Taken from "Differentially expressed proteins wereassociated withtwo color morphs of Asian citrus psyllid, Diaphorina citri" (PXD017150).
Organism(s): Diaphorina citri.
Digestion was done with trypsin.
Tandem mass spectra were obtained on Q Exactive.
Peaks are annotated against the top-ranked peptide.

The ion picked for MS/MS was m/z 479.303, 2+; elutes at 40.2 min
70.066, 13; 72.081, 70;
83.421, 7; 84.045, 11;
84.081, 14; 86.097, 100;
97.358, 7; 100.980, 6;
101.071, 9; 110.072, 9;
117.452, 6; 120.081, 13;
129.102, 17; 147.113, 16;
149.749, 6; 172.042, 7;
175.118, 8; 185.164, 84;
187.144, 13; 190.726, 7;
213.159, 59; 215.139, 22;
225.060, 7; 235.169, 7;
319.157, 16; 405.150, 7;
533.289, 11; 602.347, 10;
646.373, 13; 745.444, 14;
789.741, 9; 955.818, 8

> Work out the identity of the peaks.
  72.081 imm. V
  84.081 imm. K-NH3
  86.097 imm. L/I
  129.102 y1-H2O
  147.113 y1
  185.164 a2
  187.144 internal IT-CO
  213.159 b2
  215.139 internal IT
  319.157 y3
  533.289 y5
  646.373 y6
  745.444 y7

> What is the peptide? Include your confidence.
VLVITIGDK
Estimated confidence: high, 99%
Close rivals: none

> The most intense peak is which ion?
That's imm. L/I at m/z 86.097, in other words the immonium ion of leucine or isoleucine.

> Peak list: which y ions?
y1, y3, y5, y6 and y7.